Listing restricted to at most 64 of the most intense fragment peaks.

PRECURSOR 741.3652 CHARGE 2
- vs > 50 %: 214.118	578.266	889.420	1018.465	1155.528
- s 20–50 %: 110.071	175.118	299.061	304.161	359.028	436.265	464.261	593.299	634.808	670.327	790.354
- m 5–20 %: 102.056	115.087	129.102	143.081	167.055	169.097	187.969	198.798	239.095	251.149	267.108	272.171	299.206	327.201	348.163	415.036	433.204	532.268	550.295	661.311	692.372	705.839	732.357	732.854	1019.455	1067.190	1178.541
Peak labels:
* 175.118 = y1 +R
* 304.161 = y2 +E
* 433.204 = y3 +E
* 532.268 = y4 +V
* 661.311 = y5 +E
* 790.354 = y6 +E
* 889.420 = y7 +V
* 1018.465 = y8 +E
* 1155.528 = y9 +H
* 578.266 = y9^2
* 634.808 = y10^2 +L
* 670.327 = y11^2 +A
* 705.839 = y12^2 +A
* 143.081 = b2 +AA
* 214.118 = b3 +A
* 327.201 = b4 +L
* 464.261 = b5 +H
* 593.299 = b6 +E
* 692.372 = b7 +V
* 115.087 = a2
* 299.206 = a4
* 436.265 = a5
* 732.357 = prec-H2O^2
* 732.854 = prec-NH3^2
* 251.149 = int. LH
* 267.108 = int. HE
* 102.056 = imm(E)
* 110.071 = imm(H)
Putative peptide: AAALHEVEEVEER
Match confidence: 99%
Calculated mass: 1480.7158 Da; Backbone bonds with an ion: 12 of 12; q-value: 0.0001; Organism: Marchantia polymorpha; Order taken from the database: none

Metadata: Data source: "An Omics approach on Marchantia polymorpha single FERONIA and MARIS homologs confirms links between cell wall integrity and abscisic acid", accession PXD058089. This sample is of Marchantia polymorpha origin. Sample details: run type: fraction series; material: thallus with rhizoids; pooled conditions: Tak-1, Tak-2, Mpfer-1, Mpmri-1; extract: strong cation exchange fractionation; fraction: SCX fraction 7. Protein cleavage by trypsin. Tandem mass spectra were obtained on Q Exactive Plus by means of HCD fragmentation.